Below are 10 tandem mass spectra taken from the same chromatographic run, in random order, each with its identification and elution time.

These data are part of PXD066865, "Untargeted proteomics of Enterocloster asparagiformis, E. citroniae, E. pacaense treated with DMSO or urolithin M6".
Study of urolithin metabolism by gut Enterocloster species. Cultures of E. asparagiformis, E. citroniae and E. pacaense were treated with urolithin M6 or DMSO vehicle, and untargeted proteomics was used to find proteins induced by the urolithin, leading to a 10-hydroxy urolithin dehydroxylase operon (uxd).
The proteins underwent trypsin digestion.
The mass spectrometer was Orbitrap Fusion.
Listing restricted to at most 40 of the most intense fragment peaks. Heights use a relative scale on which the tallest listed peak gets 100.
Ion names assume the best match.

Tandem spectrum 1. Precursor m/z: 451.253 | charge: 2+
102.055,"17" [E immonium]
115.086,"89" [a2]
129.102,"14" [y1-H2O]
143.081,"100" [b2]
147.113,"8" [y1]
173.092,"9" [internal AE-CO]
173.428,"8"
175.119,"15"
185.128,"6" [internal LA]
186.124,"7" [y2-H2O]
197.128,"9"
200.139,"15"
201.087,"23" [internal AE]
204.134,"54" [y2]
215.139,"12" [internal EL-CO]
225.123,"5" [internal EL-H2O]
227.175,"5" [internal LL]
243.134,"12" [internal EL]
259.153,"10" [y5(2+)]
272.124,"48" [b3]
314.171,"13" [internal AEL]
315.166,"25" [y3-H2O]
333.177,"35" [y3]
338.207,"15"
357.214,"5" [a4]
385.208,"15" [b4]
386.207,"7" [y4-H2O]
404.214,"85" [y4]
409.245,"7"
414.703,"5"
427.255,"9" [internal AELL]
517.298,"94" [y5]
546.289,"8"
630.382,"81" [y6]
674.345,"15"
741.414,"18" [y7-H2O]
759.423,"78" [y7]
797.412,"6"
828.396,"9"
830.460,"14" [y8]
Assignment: AAELLAEGK, secure
RT: 53.9 min

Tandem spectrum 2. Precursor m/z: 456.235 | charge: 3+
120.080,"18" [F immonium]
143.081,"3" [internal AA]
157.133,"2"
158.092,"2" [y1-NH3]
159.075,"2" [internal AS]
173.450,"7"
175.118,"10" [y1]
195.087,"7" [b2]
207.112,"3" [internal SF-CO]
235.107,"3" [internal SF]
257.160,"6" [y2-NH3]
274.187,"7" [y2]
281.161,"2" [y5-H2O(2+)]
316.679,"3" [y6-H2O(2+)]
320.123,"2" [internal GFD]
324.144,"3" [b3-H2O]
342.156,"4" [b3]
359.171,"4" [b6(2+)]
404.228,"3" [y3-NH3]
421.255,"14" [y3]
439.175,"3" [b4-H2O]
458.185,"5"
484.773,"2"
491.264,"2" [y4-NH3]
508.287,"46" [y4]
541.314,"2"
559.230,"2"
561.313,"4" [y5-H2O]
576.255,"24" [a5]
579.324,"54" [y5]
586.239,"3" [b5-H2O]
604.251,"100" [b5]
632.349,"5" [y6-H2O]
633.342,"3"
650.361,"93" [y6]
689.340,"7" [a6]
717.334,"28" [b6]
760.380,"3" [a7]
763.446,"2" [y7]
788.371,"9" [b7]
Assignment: HGFDFIAASFVR, secure
RT: 114.3 min

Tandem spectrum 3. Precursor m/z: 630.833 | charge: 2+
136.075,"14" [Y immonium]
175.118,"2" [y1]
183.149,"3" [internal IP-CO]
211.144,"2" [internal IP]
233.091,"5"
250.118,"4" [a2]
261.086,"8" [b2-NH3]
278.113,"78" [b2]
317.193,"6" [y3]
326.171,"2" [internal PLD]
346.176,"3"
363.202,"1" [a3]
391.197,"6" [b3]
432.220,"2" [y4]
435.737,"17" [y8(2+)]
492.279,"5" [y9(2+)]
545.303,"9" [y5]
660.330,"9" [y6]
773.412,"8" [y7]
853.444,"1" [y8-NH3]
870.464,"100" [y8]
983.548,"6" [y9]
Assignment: YNIPLDIDAAR, secure
RT: 102.2 min

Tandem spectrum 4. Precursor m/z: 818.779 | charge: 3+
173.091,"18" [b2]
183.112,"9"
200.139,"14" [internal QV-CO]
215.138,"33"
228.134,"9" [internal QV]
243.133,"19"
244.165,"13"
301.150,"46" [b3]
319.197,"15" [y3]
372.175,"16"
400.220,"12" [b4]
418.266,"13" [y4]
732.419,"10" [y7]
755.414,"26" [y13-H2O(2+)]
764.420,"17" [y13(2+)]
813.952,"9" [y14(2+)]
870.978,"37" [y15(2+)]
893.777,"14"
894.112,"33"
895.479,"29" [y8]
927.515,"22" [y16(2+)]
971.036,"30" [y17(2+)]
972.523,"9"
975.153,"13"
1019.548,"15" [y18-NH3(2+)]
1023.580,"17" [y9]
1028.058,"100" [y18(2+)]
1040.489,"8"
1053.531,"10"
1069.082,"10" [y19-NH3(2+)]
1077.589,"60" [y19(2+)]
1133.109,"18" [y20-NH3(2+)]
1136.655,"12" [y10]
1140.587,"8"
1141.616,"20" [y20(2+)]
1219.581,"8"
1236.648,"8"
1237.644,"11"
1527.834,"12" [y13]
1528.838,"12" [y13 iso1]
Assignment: TAQVNSINVYDILKYNTVVATK, secure
RT: 124.3 min

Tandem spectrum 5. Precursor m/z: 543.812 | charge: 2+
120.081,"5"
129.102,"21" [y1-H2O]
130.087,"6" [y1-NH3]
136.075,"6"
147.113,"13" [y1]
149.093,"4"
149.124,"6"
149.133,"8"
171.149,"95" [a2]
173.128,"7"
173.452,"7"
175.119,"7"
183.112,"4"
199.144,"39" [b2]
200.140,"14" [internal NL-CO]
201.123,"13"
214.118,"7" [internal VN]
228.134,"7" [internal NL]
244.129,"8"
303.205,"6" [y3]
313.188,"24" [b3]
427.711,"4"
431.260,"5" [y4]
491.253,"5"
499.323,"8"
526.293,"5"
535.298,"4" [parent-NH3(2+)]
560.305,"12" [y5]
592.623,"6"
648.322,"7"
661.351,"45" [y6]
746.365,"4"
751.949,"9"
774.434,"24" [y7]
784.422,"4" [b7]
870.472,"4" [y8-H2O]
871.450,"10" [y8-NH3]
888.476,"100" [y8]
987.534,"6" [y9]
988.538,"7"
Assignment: VVNLTEQGVK, secure
RT: 58.7 min

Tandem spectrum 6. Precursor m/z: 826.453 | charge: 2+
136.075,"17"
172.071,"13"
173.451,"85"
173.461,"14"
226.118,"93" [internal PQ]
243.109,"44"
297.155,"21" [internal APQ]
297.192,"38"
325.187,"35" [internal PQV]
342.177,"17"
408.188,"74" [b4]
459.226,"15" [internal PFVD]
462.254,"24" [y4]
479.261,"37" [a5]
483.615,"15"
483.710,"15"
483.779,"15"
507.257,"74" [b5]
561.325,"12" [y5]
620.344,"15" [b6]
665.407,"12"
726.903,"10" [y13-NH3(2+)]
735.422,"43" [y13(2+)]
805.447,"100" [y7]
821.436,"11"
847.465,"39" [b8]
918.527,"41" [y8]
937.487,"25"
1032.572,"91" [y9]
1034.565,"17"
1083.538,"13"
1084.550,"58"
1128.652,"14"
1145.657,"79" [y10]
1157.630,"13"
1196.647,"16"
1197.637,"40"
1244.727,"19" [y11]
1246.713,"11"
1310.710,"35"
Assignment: [Gln->pyro-Glu]-QAPQVLNLPFVDSIK, secure
RT: 154.4 min

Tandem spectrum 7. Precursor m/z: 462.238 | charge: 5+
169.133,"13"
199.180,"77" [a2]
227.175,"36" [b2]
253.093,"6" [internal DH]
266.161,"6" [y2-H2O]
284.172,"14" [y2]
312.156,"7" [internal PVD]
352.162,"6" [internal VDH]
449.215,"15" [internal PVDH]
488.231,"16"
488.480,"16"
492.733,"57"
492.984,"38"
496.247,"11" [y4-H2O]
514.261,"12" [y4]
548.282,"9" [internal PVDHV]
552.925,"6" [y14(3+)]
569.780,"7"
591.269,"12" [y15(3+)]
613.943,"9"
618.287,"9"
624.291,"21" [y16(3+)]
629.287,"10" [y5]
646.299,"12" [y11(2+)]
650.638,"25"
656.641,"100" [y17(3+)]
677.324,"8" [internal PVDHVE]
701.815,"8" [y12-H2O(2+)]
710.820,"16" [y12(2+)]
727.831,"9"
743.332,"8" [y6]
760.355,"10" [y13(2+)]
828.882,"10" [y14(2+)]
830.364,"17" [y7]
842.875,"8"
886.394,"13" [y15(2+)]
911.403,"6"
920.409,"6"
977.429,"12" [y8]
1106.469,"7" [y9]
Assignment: LLLPVDHVEGKEFSNDTEHK, secure
RT: 77.6 min

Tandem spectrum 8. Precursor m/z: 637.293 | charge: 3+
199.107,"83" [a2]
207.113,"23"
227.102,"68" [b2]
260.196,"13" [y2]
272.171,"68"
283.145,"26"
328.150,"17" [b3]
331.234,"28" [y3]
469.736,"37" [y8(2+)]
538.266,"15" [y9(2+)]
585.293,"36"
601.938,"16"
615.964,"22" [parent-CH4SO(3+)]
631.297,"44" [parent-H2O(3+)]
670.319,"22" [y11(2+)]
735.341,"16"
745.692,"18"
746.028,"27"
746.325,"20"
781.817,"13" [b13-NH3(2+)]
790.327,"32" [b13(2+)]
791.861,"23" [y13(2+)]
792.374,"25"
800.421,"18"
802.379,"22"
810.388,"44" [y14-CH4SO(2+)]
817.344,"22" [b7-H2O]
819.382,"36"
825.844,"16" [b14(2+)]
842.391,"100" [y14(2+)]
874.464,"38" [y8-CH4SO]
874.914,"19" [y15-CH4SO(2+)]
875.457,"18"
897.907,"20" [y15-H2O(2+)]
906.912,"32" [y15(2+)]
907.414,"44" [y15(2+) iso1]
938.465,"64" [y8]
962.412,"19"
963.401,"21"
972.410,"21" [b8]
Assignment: PETNETYHPM[Oxidation]TFDAIK, secure
RT: 70.8 min

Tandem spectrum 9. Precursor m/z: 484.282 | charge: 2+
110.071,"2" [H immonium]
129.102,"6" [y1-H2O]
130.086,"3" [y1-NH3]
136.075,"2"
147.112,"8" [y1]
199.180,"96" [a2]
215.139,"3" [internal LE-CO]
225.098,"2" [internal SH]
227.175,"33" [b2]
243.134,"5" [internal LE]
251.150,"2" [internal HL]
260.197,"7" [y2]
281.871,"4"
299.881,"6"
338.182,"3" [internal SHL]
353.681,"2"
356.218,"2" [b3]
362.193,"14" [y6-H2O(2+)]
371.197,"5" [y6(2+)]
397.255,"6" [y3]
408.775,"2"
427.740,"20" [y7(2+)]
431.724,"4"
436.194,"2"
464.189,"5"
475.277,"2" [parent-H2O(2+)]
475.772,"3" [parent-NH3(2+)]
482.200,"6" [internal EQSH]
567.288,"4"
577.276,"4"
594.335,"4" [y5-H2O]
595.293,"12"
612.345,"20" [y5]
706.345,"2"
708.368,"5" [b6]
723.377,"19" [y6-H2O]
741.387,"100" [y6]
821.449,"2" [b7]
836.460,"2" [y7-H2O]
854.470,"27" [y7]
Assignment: LLEQSHLK, secure
RT: 40.1 min

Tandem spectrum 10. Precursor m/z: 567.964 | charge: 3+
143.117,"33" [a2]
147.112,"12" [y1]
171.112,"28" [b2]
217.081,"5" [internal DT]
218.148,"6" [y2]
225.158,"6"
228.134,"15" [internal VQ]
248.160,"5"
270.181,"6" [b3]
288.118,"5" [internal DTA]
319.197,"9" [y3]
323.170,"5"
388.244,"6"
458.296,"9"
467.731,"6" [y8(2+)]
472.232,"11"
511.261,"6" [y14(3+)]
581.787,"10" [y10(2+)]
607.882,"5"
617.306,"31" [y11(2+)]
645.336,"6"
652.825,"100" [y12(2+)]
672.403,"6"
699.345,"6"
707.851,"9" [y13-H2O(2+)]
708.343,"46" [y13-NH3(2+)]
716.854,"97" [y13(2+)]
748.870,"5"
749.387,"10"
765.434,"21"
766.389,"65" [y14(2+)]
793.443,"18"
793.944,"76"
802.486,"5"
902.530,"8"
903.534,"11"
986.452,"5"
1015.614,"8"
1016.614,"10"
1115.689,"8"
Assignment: GLVQAALDRETNDTAK, secure
RT: 74.0 min